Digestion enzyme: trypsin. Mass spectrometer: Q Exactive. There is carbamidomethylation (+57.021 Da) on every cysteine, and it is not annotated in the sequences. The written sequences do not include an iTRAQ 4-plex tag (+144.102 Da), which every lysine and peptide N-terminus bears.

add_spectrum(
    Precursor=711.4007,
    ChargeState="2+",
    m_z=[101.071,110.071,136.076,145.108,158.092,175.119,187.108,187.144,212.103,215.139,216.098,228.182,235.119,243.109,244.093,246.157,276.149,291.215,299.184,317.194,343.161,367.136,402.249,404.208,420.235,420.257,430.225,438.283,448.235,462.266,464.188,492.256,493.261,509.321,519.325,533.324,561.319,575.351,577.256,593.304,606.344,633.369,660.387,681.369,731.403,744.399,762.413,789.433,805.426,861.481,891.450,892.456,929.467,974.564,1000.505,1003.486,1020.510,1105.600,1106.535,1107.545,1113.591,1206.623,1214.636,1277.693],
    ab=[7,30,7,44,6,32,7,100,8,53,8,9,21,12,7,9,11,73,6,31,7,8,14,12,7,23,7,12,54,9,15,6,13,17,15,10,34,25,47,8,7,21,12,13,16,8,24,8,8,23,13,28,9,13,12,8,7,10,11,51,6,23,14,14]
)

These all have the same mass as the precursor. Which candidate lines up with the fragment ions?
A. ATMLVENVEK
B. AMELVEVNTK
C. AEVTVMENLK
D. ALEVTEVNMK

A fits best.

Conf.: 99%
Assigned peaks:
* 145.108 = intact tag
* 291.215 = y1
* 299.184 = b2-18
* 317.194 = b2
* 343.161 = internal VEN
* 402.249 = y2-18
* 420.235 = a3
* 420.257 = y2
* 430.225 = b3-18
* 448.235 = b3
* 519.325 = y3
* 533.324 = a4
* 561.319 = b4
* 633.369 = y4
* 660.387 = b5
* 744.399 = y5-18
* 762.413 = y5
* 789.433 = b6
* 861.481 = y6
* 974.564 = y7
* 1105.600 = y8